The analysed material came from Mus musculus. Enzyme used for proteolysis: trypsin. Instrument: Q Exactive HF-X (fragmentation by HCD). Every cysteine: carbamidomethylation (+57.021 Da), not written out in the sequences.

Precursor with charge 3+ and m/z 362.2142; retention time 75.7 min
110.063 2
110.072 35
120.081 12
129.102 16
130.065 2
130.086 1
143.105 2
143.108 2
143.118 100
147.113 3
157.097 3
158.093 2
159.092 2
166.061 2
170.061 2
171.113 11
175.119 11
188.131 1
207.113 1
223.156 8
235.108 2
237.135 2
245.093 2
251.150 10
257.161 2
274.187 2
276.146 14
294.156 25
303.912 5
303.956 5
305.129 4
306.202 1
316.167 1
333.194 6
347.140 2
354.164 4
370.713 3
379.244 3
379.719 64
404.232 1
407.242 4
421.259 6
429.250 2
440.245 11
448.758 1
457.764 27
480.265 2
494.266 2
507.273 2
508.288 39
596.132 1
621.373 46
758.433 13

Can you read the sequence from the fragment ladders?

For the precursor at m/z 362.2142 in charge state 3+, the neutral mass is 1083.621 Da.

The y-ion series, read from the C-terminus, with a start of 19.018 (water plus a proton):
y1 175.119: +156.101 = R
y2 274.187: +99.068 = V
y3 421.259: +147.072 = F
y4 508.288: +87.029 = S
y5 621.373: +113.085 = L/I
y6 758.433: +137.060 = H
Final y -> MH+: 326.20 = an unassigned stretch

That gives [326.20]HLSFVR; these steps do not settle the rest. L is written for L/I.

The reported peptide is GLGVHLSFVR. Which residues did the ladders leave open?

326.20 = GLGV (calculated 326.195)
Peptide mass: 1083.619 Da (calculated).

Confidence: very high, 99%
Fragment assignments:
  110.072 imm. H
  120.081 imm. F
  129.102 internal-GV-CO
  143.118 a2
  157.097 internal-GV
  158.093 y1-NH3
  171.113 b2
  175.119 y1
  207.113 internal-SF-CO
  223.156 internal-HL-CO
  235.108 internal-SF
  237.135 internal-VH
  251.150 internal-HL
  257.161 y2-NH3
  274.187 y2
  294.156 internal-GVH
  370.713 y6-H2O^2
  379.719 y6^2
  404.232 y3-NH3
  407.242 internal-LGVH
  421.259 y3
  429.250 y7^2
  448.758 y8-H2O^2
  457.764 y8^2
  508.288 y4
  621.373 y5
  758.433 y6